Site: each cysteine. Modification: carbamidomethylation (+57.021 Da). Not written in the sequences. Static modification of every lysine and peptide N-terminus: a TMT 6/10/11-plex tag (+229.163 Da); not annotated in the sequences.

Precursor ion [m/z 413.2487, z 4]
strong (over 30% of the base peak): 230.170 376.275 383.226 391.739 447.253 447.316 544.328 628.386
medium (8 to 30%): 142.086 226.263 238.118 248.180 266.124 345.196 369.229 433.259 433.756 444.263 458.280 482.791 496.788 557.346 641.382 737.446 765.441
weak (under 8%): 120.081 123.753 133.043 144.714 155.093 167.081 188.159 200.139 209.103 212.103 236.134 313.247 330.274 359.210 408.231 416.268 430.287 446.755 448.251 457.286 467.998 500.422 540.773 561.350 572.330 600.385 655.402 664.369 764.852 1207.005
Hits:
  DVLAHQVPNAK (firm)
Modified residues: only the fixed ones
Share of listed intensity explained: 67%
Bond coverage: 10 of 10
Source protein: Ribosome biogenesis protein NOP53 (NOP53, Q9NZM5)
Residues: 133-143
What each peak is:
447.253 → b6++
376.275 → y1
628.386 → b4
230.170 → tag ion
383.226 → b5++
544.328 → y3-NH3
447.316 → y2
496.788 → b7++
444.263 → b2
557.346 → b3
765.441 → b5
641.382 → y4-NH3
345.196 → b1
266.124 → int HQ
737.446 → a5
561.350 → y3
212.103 → int PN
416.268 → a2
430.287 → y2-NH3
209.103 → int AH
600.385 → a4

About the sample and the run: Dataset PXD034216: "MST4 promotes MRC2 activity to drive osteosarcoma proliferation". The sample is from Homo sapiens. Conditions of this sample: strain: SaOS-2; material: osteosarcoma cells; tmt mix: MST4 overexpression and empty vector control, three replicates each. The protease here was trypsin. Precursors were fragmented using HCD; instrument: Orbitrap Fusion.